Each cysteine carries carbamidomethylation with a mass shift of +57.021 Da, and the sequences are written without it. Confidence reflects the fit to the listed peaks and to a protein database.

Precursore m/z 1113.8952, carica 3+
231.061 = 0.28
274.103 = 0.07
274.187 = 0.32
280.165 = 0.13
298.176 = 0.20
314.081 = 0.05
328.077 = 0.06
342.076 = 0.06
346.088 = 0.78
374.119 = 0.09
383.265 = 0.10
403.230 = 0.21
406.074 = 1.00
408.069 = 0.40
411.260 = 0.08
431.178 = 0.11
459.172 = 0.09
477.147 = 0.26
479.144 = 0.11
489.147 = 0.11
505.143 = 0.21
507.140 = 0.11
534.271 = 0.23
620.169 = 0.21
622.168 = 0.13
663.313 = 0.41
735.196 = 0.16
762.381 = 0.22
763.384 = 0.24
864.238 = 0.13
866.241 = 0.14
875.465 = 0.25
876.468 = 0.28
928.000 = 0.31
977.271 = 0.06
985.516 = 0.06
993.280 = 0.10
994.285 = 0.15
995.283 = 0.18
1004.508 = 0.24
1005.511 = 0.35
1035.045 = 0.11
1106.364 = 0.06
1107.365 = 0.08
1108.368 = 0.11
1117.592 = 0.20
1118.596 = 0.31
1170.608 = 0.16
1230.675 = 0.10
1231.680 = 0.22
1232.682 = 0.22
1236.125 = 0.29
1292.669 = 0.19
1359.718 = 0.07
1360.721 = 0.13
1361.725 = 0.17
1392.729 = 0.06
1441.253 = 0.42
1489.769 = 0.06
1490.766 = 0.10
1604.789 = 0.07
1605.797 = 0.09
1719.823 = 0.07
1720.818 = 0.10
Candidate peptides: {"DDDIPSLIMDGVVDLGVIGENELEEVRLER": "90%"}
Modified residues: none; Share of listed intensity explained: 28%; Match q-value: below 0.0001; Protein: ATP phosphoribosyltransferase (hisG, B6EJ87); Protein positions: 54-83; Species: Aliivibrio salmonicida; Neutral mass: 3338.664 Da
Labelled peaks:
* 928.00 = y(16)(2+)
* 985.52 = y(17)(2+)
* 1035.05 = y(18)(2+)
* 1170.61 = y(21)(2+)
* 1236.13 = y(22)(2+)
* 1292.67 = y(23)(2+)
* 1392.73 = y(25)(2+)
* 1441.25 = y(26)(2+)
* 231.06 = b(2)
* 346.09 = b(3)
* 459.17 = b(4)
* 328.08 = b(3)-H2O
* 431.18 = a(4)
* 280.17 = int. IPS-H2O
* 298.18 = int. IPS
* 383.27 = int. LGVI
* 411.26 = int. IPSL

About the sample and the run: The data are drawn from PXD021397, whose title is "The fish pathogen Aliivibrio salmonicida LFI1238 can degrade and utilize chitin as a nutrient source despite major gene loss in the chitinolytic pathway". The sample derives from Aliivibrio salmonicida LFI1238. The sample: strain: LFI1238; medium: minimal medium with 1% beta-chitin as sole carbon source; time: mid-exponential phase. Protein digestion was performed with trypsin. Tandem mass spectra were obtained on Q Exactive by means of HCD fragmentation.